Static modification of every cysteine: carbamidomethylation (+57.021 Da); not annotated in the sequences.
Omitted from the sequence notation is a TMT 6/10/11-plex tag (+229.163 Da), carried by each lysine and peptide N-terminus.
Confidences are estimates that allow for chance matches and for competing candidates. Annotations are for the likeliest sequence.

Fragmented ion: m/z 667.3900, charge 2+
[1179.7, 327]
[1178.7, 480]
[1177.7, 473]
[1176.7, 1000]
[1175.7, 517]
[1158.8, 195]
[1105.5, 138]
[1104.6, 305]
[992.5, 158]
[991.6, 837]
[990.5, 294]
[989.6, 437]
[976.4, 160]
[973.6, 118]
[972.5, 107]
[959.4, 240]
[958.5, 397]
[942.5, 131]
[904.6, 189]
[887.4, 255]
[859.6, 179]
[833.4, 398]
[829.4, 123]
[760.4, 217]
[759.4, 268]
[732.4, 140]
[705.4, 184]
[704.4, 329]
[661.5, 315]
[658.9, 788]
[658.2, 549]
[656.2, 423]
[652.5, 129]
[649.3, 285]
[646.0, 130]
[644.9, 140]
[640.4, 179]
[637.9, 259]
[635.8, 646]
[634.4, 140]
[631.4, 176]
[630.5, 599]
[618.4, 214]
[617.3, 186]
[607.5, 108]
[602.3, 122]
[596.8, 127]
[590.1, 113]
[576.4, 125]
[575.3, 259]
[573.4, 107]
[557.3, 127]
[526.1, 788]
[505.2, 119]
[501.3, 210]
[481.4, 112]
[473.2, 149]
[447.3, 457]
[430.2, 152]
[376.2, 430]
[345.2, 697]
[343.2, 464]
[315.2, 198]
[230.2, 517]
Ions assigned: [(376.2, "y1 +K"), (447.3, "y2 +A"), (575.3, "y3 +Q"), (704.4, "y4 +E"), (833.4, "y5 +E"), (904.6, "y6 +A"), (991.6, "y7 +S"), (343.2, "b1 +L"), (430.2, "b2 +S"), (501.3, "b3 +A"), (630.5, "b4 +E"), (759.4, "b5 +E"), (887.4, "b6 +Q"), (958.5, "b7 +A"), (557.3, "y3-H2O"), (315.2, "a1"), (602.3, "a4"), (658.2, "parent-H2O++"), (576.4, "y3 isotope"), (631.4, "b4 isotope"), (705.4, "y4 isotope"), (959.4, "b7 isotope"), (992.5, "y7 isotope")]
Proposed peptide: LSAEEQAK
P(correct): 99%
Mods: only the fixed ones; Calculated mass: 1332.7655 Da; Precursor mass error: -0.0 ppm; Cleavages seen: 7 of 7; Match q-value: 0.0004; Neutral mass: 1332.765 Da

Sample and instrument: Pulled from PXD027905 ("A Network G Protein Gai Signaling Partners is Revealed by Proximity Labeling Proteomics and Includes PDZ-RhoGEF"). The sample comes from Homo sapiens. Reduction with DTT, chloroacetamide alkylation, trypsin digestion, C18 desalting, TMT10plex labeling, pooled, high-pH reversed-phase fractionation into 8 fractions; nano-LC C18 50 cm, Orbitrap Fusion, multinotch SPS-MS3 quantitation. Proteins were cut into peptides with trypsin. Instrument: Orbitrap Fusion, CID. The fragment scans are low resolution (about ±0.5 m/z).